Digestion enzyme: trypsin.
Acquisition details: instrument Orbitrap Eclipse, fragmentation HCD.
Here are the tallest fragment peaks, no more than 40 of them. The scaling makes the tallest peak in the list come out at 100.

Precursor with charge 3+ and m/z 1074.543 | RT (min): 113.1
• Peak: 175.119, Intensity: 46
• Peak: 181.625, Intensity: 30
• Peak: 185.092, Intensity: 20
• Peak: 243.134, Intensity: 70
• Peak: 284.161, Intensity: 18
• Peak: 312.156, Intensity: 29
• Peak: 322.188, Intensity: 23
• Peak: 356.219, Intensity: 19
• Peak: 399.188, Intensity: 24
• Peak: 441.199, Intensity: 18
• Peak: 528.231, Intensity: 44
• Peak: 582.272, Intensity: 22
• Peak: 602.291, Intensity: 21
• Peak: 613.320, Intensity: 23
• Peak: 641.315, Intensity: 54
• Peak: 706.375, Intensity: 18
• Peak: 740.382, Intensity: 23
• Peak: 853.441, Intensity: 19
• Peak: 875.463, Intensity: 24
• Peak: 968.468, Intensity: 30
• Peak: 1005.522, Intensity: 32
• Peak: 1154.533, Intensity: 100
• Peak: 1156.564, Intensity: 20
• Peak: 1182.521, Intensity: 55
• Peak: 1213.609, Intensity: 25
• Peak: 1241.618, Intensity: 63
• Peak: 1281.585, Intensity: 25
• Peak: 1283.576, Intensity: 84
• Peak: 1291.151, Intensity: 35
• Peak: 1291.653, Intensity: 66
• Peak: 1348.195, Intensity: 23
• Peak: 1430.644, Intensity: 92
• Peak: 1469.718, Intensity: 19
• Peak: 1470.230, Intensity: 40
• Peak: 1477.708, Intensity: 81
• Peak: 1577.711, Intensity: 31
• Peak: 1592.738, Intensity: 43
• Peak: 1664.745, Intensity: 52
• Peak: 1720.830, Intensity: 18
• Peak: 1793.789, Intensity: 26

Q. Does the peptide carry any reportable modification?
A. Modifications to report: none.

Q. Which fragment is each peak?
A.
mz,ion
175.119,y1 +R
322.188,y2 +F
582.272,y4 +ME
1182.521,y10
1281.585,y11 +V
1477.708,y13 +PV
1592.738,y14 +D
1720.830,y15 +K
1156.564,y20²⁺
1241.618,y22²⁺ +GI
1291.151,y23²⁺ +V
1469.718,y26²⁺ +DEL
185.092,b2 +SP
284.161,b3 +V
399.188,b4 +D
528.231,b5 +E
641.315,b6 +L
740.382,b7 +V
613.320,a6
312.156,internal PVD
441.199,internal PVDE
1291.653,y23²⁺ iso1
1470.230,y26²⁺ iso1

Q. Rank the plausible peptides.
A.
- SPVDELVGIDYSLLKDPVVSNGNLDMEFR: firm
Probably co-isolated: IEIESFFEGEDFSETLTR, charge 2, m/z 1075.01; its peaks: b2 243.134, b3 356.219, y6 706.375, y7 853.441, y8 968.468, y10 1154.533, y11 1283.576, y12 1430.644, y13 1577.711, y14 1664.745, y15 1793.789